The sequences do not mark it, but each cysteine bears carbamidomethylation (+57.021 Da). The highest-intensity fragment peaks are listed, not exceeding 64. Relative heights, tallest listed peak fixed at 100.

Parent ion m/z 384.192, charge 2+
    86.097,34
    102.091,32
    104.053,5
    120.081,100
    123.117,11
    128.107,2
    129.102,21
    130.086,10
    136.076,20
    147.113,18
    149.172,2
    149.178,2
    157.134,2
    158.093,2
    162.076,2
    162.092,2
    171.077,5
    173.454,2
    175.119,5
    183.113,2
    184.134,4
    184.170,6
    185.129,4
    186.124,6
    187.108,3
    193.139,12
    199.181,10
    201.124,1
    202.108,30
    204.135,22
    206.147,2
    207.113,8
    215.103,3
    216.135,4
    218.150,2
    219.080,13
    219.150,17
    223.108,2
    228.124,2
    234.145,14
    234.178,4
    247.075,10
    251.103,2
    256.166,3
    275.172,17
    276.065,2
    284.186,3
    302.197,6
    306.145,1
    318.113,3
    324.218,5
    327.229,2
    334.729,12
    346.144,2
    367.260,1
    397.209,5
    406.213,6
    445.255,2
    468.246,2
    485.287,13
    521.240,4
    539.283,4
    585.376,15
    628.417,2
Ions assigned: 120.08: immonium F | 204.14: y2 | 129.10: y1-H2O | 147.11: y1 | 219.15: a2 | 275.17: y3 | 130.09: y1-NH3 | 406.21: y4 | 186.12: y2-H2O | 104.05: immonium M | 521.24: y5 | 187.11: y2-NH3 | 318.11: int DMA | 346.14: int VDM
Likeliest peptide: FVDMAGK
Estimated confidence: 99%
Mods: none
Chemical formula: C34H54N8O10S
Calculated monoisotopic mass: 766.3684 Da
Explained intensity: 41%
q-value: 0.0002
Taxon: Fusobacterium nucleatum
Measured neutral mass: 766.369 Da
Order not shown by the fragments: F1-V2

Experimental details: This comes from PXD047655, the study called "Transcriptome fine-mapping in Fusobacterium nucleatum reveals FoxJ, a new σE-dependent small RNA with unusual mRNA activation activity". Species of origin: Fusobacterium nucleatum subsp. nucleatum ATCC 23726. Digestion enzyme: trypsin. How were the spectra acquired? On Orbitrap Fusion, using HCD.